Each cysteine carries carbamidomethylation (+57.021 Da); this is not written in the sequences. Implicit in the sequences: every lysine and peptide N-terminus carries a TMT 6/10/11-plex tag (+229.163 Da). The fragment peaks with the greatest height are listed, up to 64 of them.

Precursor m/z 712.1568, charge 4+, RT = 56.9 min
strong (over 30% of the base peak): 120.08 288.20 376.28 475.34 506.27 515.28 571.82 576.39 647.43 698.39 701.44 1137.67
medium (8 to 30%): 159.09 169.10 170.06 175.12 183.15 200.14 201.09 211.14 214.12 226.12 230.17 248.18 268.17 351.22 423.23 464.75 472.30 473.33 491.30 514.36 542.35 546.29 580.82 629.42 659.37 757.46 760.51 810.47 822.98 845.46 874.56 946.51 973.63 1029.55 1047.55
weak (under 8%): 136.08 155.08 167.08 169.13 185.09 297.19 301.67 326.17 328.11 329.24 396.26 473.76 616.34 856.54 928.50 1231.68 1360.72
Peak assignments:
  120.08 F immonium
  155.08 int. GP
  169.10 int. PA
  183.15 int. LP-CO
  201.09 int. AE
  211.14 int. LP
  214.12 int. VN
  226.12 int. GPA
  230.17 cleaved tag
  268.17 int. PAV
  376.28 y1
  472.30 b2
  475.34 y2
  576.39 y3
  629.42 y4-H2O
  647.43 y4
  698.39 b4
  760.51 y5
  845.46 b5
  856.54 y6-H2O
  874.56 y6
  928.50 b6-H2O
  946.51 b6
  973.63 y7
  1029.55 b7-H2O
  1047.55 b7
  1231.68 b9
  1360.72 b10
Top hit: ELPEFTTLAESTGPAVVNIATVK (99%)
PTMs: only the fixed ones
Chemical formula: C123[13C]8H215N27[15N]2O40
Calculated mass: 2844.5890 Da
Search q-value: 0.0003
Protein: Probable periplasmic serine endoprotease DegP-like (DQK91_06545, A0A6P1ZJX4)
Measured neutral mass: 2844.598 Da

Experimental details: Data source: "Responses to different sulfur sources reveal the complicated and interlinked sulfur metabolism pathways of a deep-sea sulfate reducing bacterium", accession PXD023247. Origin (species): Oceanidesulfovibrio marinus. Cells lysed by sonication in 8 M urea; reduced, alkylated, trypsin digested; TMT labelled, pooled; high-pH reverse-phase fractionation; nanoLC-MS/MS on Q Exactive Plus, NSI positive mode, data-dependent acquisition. Conditions of this sample: run type: fraction series; strain: CS1; material: cells. Digestion was done with trypsin. Peptides were fragmented with HCD and the spectra were recorded on Q Exactive Plus.